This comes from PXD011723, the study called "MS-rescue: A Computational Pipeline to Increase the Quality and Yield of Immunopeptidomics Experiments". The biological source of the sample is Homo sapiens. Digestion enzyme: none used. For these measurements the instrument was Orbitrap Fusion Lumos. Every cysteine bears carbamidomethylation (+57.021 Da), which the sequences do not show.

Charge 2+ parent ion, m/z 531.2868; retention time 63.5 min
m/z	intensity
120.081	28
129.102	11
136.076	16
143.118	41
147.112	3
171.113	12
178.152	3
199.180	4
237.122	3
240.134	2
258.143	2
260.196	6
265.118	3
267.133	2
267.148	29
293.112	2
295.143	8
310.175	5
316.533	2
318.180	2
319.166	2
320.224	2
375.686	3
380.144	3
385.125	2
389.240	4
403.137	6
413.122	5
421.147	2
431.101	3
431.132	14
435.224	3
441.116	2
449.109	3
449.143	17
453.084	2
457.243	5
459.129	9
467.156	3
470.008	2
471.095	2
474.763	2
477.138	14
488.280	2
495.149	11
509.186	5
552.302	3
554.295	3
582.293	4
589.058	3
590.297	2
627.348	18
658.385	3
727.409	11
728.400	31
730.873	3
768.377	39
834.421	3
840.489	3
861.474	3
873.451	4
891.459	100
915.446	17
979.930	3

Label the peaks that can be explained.
* 120.081 = imm F
* 129.102 = y1-H2O
* 136.076 = imm Y
* 143.118 = a2
* 147.112 = y1
* 171.113 = b2
* 237.122 = int(YT-CO)
* 265.118 = int(YT)
* 310.175 = y2
* 318.180 = int(GLF)
* 435.224 = b4
* 457.243 = y3
* 627.348 = y5
* 728.400 = y6
* 873.451 = y7-H2O
* 891.459 = y7

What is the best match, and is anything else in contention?
AVYTGLFYK (confident, 99%)
Probably co-isolated: FFSEYEKL (2+), giving y2 260.196, b2 295.143, y3 389.240, y4 552.302, y6 768.377, y7 915.446